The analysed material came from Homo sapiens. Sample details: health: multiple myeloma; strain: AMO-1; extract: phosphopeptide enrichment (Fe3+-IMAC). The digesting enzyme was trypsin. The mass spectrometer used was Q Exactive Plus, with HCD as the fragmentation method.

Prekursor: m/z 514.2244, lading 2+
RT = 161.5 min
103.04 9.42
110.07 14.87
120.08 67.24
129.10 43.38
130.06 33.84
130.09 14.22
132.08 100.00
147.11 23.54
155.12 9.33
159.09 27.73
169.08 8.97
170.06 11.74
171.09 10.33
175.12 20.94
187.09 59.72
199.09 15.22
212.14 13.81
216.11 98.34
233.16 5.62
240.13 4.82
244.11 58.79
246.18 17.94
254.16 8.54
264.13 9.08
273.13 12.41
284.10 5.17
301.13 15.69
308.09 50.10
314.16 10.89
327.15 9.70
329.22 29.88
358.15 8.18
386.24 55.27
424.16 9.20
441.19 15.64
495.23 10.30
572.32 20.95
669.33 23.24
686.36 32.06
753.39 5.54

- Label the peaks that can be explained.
  y1 (147.11), y2 (246.18), b2 (244.11), b3 (358.15), y1-H2O (129.10), y1-NH3 (130.09), y3-H3PO4 (329.22), y4-H3PO4 (386.24), y5-H3PO4 (572.32), y6-H3PO4 (686.36), a2 (216.11), immonium W (159.09)

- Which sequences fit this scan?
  {"GWNWGT[+79.9663]VK": "99%"}

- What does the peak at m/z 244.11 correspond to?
  Ion b2 is the peak at m/z 244.11: the first 2 residues (GW), charge 1+.

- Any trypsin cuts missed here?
  None.